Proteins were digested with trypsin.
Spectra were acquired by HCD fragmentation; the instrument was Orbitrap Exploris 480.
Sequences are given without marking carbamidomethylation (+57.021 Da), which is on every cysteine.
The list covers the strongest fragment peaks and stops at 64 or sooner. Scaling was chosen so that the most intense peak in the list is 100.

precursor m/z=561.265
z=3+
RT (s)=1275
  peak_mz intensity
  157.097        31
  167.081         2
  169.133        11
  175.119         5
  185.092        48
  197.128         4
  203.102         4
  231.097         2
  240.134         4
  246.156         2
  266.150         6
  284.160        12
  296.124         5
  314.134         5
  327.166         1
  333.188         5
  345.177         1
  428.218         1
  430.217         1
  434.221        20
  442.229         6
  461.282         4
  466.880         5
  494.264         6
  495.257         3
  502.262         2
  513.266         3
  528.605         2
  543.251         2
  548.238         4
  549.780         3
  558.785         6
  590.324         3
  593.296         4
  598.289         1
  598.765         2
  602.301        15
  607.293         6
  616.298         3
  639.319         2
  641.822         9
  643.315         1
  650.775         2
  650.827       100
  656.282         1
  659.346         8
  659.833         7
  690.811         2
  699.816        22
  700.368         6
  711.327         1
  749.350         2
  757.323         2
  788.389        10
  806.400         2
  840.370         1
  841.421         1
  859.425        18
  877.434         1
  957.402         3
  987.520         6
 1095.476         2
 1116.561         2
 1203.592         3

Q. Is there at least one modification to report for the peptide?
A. Yes. Present: phosphorylation on S10.

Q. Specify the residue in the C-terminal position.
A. R, arginine.

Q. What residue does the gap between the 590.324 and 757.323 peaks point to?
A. Delta = 166.999; match: serine (S) with phosphorylation (residue mass 166.998).

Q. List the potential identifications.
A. SPVPSEKAES[Phospho]EKSAR
Assignment confidence: almost certain
Close rivals: none

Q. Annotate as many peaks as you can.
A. a2 (157.097), b2-H2O (167.081), int PV-CO (169.133), y1 (175.119), b2 (185.092), int PV (197.128), y2 (246.156), b3-H2O (266.150), b3 (284.160), int PSE-H2O (296.124), int PSE (314.134), int SEK-H2O (327.166), y3 (333.188), int SEK (345.177), y8-H3PO4++ (430.217), int PSEK (442.229), y4 (461.282), y12+++ (466.880), y9-H3PO4++ (494.264), int PSEKA (513.266), prec-H3PO4+++ (528.605), y9++ (543.251), y10-H3PO4++ (558.785), y5 (590.324), y10-H2O++ (598.765), y11-H3PO4++ (602.301), y12-H3PO4++ (650.827), y6-H3PO4 (659.346), y12-H2O++ (690.811), y12++ (699.816), y13-H3PO4++ (700.368), y13++ (749.350), y6 (757.323), y7-H3PO4 (788.389), y8-H3PO4 (859.425), y8 (957.402), y9-H3PO4 (987.520), y10-H3PO4 (1116.561), y11-H3PO4 (1203.592)